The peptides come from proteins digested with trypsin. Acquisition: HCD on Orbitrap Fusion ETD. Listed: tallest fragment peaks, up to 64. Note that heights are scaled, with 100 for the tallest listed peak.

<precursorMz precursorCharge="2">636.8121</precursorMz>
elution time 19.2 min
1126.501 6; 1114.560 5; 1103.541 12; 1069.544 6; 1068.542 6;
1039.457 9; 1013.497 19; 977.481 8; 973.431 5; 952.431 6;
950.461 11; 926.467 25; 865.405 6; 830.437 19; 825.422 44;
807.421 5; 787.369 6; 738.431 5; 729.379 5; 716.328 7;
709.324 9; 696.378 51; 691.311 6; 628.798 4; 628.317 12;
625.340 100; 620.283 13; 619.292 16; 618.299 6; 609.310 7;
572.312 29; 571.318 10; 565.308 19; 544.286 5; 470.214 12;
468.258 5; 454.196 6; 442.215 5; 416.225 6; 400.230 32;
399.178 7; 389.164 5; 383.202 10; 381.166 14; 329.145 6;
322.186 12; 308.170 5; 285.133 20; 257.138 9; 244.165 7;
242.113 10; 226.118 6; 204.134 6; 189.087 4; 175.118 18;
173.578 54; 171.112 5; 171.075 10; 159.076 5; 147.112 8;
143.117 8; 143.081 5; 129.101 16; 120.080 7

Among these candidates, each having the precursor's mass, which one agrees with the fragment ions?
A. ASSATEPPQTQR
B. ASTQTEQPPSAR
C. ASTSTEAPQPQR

Choice C, ASTSTEAPQPQR. In terms of matched b and y ions, the counts are 3 for A, 4 for B and 8 for C.

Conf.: 0.99
Ions assigned: y1 +R 175.118; y3 +PQ 400.230; y5 +PQ 625.340; y6 +A 696.378; y7 +E 825.422; y8 +T 926.467; y9 +S 1013.497; b2 +AS 159.076; y3-NH3 383.202; b3-H2O 242.113; b4-H2O 329.145; b10-H2O 952.431; internal ST-H2O 171.075; internal ST 189.087; internal PQ 226.118; internal STEA 389.164